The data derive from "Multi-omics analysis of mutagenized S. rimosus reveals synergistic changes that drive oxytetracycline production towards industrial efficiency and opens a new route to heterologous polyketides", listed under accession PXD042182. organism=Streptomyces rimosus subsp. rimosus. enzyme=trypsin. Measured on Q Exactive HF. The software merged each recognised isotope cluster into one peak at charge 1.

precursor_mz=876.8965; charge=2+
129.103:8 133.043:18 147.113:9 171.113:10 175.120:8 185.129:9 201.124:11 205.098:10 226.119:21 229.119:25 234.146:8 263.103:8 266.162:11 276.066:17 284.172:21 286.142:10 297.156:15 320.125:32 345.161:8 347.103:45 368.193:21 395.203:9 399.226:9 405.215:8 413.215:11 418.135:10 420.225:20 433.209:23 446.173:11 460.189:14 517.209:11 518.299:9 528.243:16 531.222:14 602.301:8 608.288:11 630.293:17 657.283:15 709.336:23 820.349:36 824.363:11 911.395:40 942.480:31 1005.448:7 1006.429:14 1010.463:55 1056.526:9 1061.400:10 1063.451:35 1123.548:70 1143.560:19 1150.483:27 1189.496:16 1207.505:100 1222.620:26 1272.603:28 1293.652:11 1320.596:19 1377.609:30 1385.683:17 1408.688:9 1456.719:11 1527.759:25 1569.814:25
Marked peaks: y1 = 147.113, y2 = 284.172, y3 = 413.215, y4 = 528.243, y5 = 657.283, y6 = 820.349, y7 = 1006.429, y8 = 1063.451, y9 = 1150.483, y10 = 1207.505, y11 = 1320.596, y12 = 1377.609, b2 = 229.119, b4 = 433.209, y1-H2O = 129.103, y2-H2O = 266.162, y3-H2O = 395.203, y10-H2O = 1189.496, a2 = 201.124, a4 = 405.215, int DFG = 320.125
Possible sequences:
1) IDFGLGSGWYEDEHK (high)
PTMs: none
Chemical formula: C80H109N19O26
Mass error: -0.4 ppm
Bond coverage: 13 of 14
Protein: Pyrimidine monooxygenase RutA (rutA, A0ABY3YWV0)
Measured neutral mass: 1751.778 Da